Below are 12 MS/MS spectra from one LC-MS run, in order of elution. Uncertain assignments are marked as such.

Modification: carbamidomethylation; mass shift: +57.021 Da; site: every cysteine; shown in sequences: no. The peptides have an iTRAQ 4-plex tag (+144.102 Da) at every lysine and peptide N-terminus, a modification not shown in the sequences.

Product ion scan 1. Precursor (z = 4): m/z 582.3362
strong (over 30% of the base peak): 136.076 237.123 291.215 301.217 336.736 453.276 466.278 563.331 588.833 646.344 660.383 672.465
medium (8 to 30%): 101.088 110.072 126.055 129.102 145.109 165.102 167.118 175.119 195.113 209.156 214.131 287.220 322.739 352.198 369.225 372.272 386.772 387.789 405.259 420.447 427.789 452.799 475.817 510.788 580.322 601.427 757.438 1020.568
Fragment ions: 136.076 [immonium Y], 145.109 [tag ion], 209.156 [b1^2+], 291.215 [y1], 301.217 [b3^2+], 336.736 [b4^2+], 405.259 [y2], 427.789 [b6-H2O^2+], 453.276 [y5^2+], 510.788 [y6^2+], 580.322 [y8-NH3^2+], 588.833 [y8^2+], 601.427 [b3], 672.465 [b4], 1020.568 [y6]
Interpretation: KLAAVTYNGVDNNKNK at M+1
Probability correct: 80%
Not ruled out: other - 20%

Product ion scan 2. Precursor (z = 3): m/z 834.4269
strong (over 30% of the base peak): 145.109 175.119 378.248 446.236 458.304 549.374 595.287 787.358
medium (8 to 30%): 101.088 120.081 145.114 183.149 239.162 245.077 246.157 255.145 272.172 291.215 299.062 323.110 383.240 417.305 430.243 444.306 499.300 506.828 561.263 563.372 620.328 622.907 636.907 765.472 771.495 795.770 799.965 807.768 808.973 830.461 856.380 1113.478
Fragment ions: 120.081 [immonium F], 145.109 [tag ion], 175.119 [y1], 255.145 [y2-NH3], 272.172 [y2], 417.305 [b1], 446.236 [y4], 458.304 [b4^2+], 499.300 [int. PEK], 506.828 [b5^2+], 561.263 [y5], 563.372 [b6^2+], 636.907 [b7^2+], 808.973 [b11-H3PO4^2+]
Interpretation: KPEKPLFSSTS(+79.97)PQDSSPR at M+1
Probability correct: 90%
Not ruled out: n/a
Calculated mass: 2499.2736 Da | Bonds covered: 9 of 17 | Order taken from the database: P2-K4, S8-Q13

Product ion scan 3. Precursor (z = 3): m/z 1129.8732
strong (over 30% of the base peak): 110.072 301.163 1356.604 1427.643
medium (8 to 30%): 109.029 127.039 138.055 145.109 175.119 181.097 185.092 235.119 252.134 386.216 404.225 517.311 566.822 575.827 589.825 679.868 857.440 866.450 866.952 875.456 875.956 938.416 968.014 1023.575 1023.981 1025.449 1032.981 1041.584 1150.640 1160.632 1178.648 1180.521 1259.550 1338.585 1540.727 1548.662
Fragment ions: 110.072 [immonium H], 145.109 [tag ion], 175.119 [y1], 185.092 [int. PS], 235.119 [int. HP], 252.134 [y5^2+], 301.163 [b2-H3PO4], 589.825 [b8-H3PO4^2+], 875.456 [b14-H3PO4^2+], 875.956 [b14-H3PO4^2+ iso1], 938.416 [y10], 1025.449 [y11], 1041.584 [b7-H3PO4], 1178.648 [b8-H3PO4], 1259.550 [y13], 1338.585 [y14-H2O], 1356.604 [y14], 1427.643 [y15], 1540.727 [y16]
Interpretation: SS(+79.97)PKEELHPTASSQLAPSFSSSSSSSSGPR
Probability correct: 60%
Not ruled out: S(+79.97)SPKEELHPTASSQLAPSFSSSSSSSSGPR - 30%

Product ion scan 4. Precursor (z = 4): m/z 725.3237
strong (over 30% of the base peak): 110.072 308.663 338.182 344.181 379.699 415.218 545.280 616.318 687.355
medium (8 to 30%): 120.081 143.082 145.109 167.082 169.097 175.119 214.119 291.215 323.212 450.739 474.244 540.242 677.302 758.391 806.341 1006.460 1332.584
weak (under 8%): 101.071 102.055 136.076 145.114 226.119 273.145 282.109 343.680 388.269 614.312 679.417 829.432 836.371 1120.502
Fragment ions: 102.055 [immonium E], 110.072 [immonium H], 136.076 [immonium Y], 143.082 [int. AA], 145.109 [tag ion], 175.119 [y1], 214.119 [int. AAA], 338.182 [y2], 474.244 [b5], 540.242 [y4], 545.280 [b6], 616.318 [b7], 677.302 [y5], 687.355 [b8], 758.391 [b9], 806.341 [y6], 829.432 [b10], 836.371 [y16-H3PO4^2+], 1006.460 [y8], 1120.502 [y9], 1332.584 [y11]
Interpretation: GGGSAAAAAAAAASGGGVS(+79.97)PDNSIEHSDYR
Probability correct: 90%
Not ruled out: GGGSAAAAAAAAAS(+79.97)GGGVSPDNSIEHSDYR - 10%
Calculated mass: 2897.2699 Da | Bonds covered: 14 of 29 | Order taken from the database: G1-A5, A11-S19, P20-D21, S23-I24, S27-D28

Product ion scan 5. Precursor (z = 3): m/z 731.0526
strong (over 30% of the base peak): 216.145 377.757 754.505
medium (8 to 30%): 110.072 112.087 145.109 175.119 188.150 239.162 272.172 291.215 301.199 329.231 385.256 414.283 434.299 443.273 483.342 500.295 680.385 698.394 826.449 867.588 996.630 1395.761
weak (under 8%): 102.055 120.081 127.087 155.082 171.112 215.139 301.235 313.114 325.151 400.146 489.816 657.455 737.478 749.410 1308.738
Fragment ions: 102.055 [immonium E], 112.087 [immonium R-NH3], 127.087 [int. GP-CO], 145.109 [tag ion], 155.082 [int. GP], 175.119 [y1], 188.150 [a1], 216.145 [b1], 272.172 [y2], 301.235 [a2], 329.231 [b2], 377.757 [y5^2+], 385.256 [y3], 434.299 [y6^2+], 443.273 [b3], 483.342 [int. IPK], 489.816 [y7-H2O^2+], 500.295 [b4], 657.455 [y4], 680.385 [b6-H2O], 698.394 [b6], 737.478 [y5-NH3], 754.505 [y5], 867.588 [y6], 996.630 [y7], 1308.738 [y11-H3PO4], 1395.761 [y12-H3PO4]
Interpretation: AINGPTSAS(+79.97)GDEIPKLPR
Probability correct: 85%
Not ruled out: AINGPTS(+79.97)ASGDEIPKLPR - 15%
Calculated mass: 2190.1289 Da | Bonds covered: 12 of 17 | Order taken from the database: P5-T6, S7-D11

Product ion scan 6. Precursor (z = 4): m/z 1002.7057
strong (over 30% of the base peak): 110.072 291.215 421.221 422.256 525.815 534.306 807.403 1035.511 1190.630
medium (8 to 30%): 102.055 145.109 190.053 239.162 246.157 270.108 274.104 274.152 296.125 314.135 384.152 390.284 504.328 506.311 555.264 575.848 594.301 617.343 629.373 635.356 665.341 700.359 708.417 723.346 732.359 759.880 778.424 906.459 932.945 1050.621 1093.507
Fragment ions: 102.055 [immonium E], 110.072 [immonium H], 145.109 [tag ion], 246.157 [a1], 274.104 [int. TGD], 274.152 [b1], 291.215 [y1], 296.125 [int. PTD-H2O], 314.135 [int. PTD], 421.221 [b2], 422.256 [y2], 506.311 [a3], 525.815 [y7^2+], 534.306 [b3], 594.301 [y4], 617.343 [b4-H2O], 635.356 [b4], 665.341 [y5], 778.424 [y6], 807.403 [b6], 932.945 [y14-H2O^2+], 1035.511 [b8], 1050.621 [y7]
Interpretation: EFITGDVEPTDAES(+79.97)AW(+15.99)HSENEEEDKLAGDMK
Probability correct: 75%
Not ruled out: EFITGDVEPTDAES(+79.97)AWH(+15.99)SENEEEDKLAGDMK - 10%; other - 15%

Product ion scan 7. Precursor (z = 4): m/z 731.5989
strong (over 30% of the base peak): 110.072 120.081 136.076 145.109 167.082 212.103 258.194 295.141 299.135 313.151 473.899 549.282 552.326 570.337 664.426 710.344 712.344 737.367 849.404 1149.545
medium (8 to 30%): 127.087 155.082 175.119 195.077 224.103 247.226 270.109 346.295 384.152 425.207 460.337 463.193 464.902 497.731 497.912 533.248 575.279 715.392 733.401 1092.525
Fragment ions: 110.072 [immonium H], 127.087 [int. PG-CO], 136.076 [immonium Y], 145.109 [tag ion], 155.082 [int. PG], 175.119 [y1], 212.103 [int. PN], 258.194 [b1], 295.141 [int. PNT-H2O], 313.151 [int. PNT], 425.207 [y7^2+], 549.282 [y5], 552.326 [b4-H2O], 570.337 [b4], 575.279 [y11^2+], 712.344 [y6], 715.392 [b5-H2O], 733.401 [b5], 737.367 [y15^2+], 849.404 [y7], 1092.525 [y10], 1149.545 [y11]
Interpretation: LPNTYPNS(+79.97)PSPGPGGLGGSVHYATMAR at M+1
Probability correct: 90%
Not ruled out: n/a
Calculated mass: 2921.3653 Da | Bonds covered: 10 of 26 | Order taken from the database: P2-T4, P6-G12, P13-L16, G18-V20, A23-A26

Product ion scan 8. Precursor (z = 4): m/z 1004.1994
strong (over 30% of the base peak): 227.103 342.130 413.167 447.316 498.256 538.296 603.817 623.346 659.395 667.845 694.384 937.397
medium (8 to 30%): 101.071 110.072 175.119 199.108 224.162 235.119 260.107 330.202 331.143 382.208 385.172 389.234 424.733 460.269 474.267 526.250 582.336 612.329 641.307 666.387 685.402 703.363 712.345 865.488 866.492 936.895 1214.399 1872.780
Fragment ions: 101.071 [immonium Q], 110.072 [immonium H], 175.119 [y1], 199.108 [int. PE-CO], 224.162 [y2^2+], 227.103 [int. PE], 235.119 [int. PH], 260.107 [int. QM], 330.202 [y4^2+], 331.143 [int. MQA], 342.130 [int. PED], 382.208 [int. PGVQ], 389.234 [b2], 413.167 [int. PEDA], 424.733 [b7^2+], 447.316 [y2], 474.267 [b8^2+], 526.250 [int. PEDAI], 538.296 [b9^2+], 603.817 [b10^2+], 623.346 [b4], 641.307 [int. PGVQMQ], 659.395 [y4], 666.387 [a5], 667.845 [b11^2+], 694.384 [b5], 703.363 [b12^2+], 936.895 [y15-H3PO4^2+], 937.397 [y15-H3PO4^2+ iso1], 1872.780 [y15-H3PO4]
Interpretation: MLPHAPGVQMQAIPEDAIPEES(+79.97)GDEDEEDPDKR
Probability correct: 90%
Not ruled out: n/a
Calculated mass: 4012.7951 Da | Bonds covered: 12 of 32 | Order taken from the database: M1-L2, P3-H4, P6-G7, I13-D29, P30-D31

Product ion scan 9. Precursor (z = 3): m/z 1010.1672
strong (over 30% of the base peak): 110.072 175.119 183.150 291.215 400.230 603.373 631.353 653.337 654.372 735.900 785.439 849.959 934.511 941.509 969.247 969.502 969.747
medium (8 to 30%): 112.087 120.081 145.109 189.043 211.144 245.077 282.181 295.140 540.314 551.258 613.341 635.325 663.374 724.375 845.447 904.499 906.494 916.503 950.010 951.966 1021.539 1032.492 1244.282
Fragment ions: 112.087 [immonium R-NH3], 145.109 [tag ion], 175.119 [y1], 183.150 [int. PL-CO], 211.144 [int. PL], 282.181 [int. PLA], 400.230 [y3], 540.314 [b8-H3PO4^2+], 551.258 [y10-H2O^2+], 603.373 [b3], 653.337 [y6-H3PO4], 654.372 [b10-H3PO4^2+], 724.375 [y7-H3PO4], 735.900 [b11-H3PO4^2+], 785.439 [b12-H3PO4^2+], 849.959 [b13-H3PO4^2+], 906.494 [b14-H3PO4^2+], 934.511 [y9-H3PO4], 950.010 [b15-H3PO4^2+], 1021.539 [y10-H3PO4], 1032.492 [y9]
Interpretation: KADGPRPS(+79.97)LDYVELSPLAPSS(+79.97)PQR
Probability correct: 85%
Not ruled out: KADGPRPS(+79.97)LDYVELSPLAPS(+79.97)SPQR - 10%
Calculated mass: 3027.4712 Da | Bonds covered: 4 of 23 | Order taken from the database: K1-D3, G4-S15, P16-S21, P22-Q23

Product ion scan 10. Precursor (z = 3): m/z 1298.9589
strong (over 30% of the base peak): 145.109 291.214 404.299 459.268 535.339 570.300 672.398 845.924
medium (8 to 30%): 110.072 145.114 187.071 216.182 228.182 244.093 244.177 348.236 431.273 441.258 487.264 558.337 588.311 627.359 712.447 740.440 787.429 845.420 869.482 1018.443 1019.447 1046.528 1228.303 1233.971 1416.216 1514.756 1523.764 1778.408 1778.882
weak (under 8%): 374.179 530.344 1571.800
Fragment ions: 110.072 [immonium H], 145.109 [tag ion], 216.182 [a1], 244.093 [int. EN], 244.177 [b1], 291.214 [y1], 404.299 [y2], 431.273 [a3], 441.258 [b3-H2O], 459.268 [b3], 530.344 [a4], 535.339 [y3], 558.337 [b4], 627.359 [b5-H3PO4], 672.398 [y4], 740.440 [b6-H3PO4], 787.429 [y5], 845.420 [y12^2+], 845.924 [y12^2+ iso1], 869.482 [b7-H3PO4]
Interpretation: VSQVS(+79.97)LESLEKENVQS(+79.97)PRYLEEDDHMIK
Probability correct: 70%
Not ruled out: VSQVS(+79.97)LES(+79.97)LEKENVQSPRYLEEDDHMIK - 15%; other - 15%

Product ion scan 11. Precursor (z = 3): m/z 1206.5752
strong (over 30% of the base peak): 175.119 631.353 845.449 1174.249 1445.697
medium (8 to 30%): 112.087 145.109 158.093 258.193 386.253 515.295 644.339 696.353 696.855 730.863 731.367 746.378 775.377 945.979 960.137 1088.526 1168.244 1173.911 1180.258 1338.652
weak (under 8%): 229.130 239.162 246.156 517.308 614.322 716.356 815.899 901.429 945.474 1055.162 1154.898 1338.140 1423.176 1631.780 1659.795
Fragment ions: 112.087 [immonium R-NH3], 145.109 [tag ion], 158.093 [y1-NH3], 175.119 [y1], 229.130 [y2-NH3], 246.156 [y2], 258.193 [b1], 386.253 [b2], 515.295 [b3], 517.308 [y5], 614.322 [y6-NH3], 631.353 [y6], 644.339 [b4], 696.353 [y12^2+], 696.855 [y12^2+ iso1], 730.863 [y13-H3PO4^2+], 731.367 [y13-H3PO4^2+ iso1], 746.378 [y7], 775.377 [b5], 815.899 [b12^2+], 845.449 [y8], 901.429 [b14-NH3^2+], 945.474 [y17-H3PO4^2+], 945.979 [y17-H3PO4^2+ iso1], 1088.526 [y10], 1173.911 [prec-H3PO4^3+], 1338.140 [b21-H3PO4^2+], 1631.780 [y28-H3PO4^2+]
Interpretation: LQEEMLQREEAESTLQS(+79.97)FRQDVDNASLAR
Probability correct: 75%
Not ruled out: LQEEMLQREEAES(+79.97)TLQSFRQDVDNASLAR - 15%; LQEEMLQREEAEST(+79.97)LQSFRQDVDNASLAR - 10%

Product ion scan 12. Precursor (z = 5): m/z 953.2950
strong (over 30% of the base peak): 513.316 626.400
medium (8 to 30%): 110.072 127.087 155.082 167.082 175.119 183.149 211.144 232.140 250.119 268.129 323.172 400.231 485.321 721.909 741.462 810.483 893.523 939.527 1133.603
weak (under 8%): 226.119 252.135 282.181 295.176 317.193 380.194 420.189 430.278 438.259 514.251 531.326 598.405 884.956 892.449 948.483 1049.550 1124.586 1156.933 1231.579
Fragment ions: 110.072 [immonium H], 127.087 [int. PG-CO], 155.082 [int. PG], 175.119 [y1], 183.149 [int. LP-CO], 211.144 [int. LP], 226.119 [int. PQ], 323.172 [int. PPQ], 400.231 [y4], 485.321 [b7-H2O^2+], 513.316 [y5], 626.400 [y6]
Interpretation: TGVKLTVALEMDDCEYPPHLDIYIEDPQLPPQIGLLPGAR
Probability correct: 60%
Not ruled out: EVLTCILCQEEQEVKLENNAMVLSACVQKSTALTQHR - 5%; other - 35%

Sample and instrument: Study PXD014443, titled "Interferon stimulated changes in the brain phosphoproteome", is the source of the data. Sample organism: Mus musculus. Recorded for this sample: material: primary astrocytes; extract: singly phosphorylated peptides; fraction: 2. Digest: trypsin. MS used: Q Exactive.